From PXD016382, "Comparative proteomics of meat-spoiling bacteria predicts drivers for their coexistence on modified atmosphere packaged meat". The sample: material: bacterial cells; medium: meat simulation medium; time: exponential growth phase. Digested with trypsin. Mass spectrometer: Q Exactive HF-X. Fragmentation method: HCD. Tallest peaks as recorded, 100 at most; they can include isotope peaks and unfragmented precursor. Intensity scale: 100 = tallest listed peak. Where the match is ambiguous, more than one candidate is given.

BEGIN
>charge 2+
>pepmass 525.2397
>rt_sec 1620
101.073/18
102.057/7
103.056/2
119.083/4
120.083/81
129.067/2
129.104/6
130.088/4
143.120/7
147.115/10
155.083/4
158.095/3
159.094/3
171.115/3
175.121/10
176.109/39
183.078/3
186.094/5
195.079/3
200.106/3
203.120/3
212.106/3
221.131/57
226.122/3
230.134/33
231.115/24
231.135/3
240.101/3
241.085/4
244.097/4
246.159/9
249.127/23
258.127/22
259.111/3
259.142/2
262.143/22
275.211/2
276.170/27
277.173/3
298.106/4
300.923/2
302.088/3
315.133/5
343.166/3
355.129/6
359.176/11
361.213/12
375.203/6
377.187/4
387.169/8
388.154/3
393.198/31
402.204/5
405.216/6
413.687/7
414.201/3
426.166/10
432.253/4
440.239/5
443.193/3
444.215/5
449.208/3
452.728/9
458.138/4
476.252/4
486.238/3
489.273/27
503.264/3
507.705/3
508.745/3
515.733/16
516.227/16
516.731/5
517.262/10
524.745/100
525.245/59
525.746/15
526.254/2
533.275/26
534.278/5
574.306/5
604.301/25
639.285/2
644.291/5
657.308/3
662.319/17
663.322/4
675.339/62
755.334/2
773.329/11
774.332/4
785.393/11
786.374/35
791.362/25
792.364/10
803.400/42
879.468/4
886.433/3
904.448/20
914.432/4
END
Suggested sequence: (-17.03)-QFEEGAETR (confident)
Modified residues: cyclisation to pyroglutamate on the N-terminus
Calculated monoisotopic mass: 1048.4462 Da
Share of listed intensity explained: 25%
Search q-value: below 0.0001
Measured neutral mass: 1048.465 Da
Order not fixed by the main ion series: Q1-F2
Annotated peaks: 175.121 = y1+, 276.170 = y2+, 405.216 = y3+, 476.252 = y4+, 533.275 = y5+, 662.319 = y6+, 791.362 = y7+, 259.111 = b2+, 388.154 = b3+, 158.095 = y1-NH3+, 259.142 = y2-NH3+, 231.115 = a2+, 516.227 = precursor-H2O++, 101.073 = Q immonium, 102.057 = E immonium, 120.083 = F immonium, 277.173 = y2+ isotope, 516.731 = precursor-H2O++ isotope, 534.278 = y5+ isotope, 663.322 = y6+ isotope, 792.364 = y7+ isotope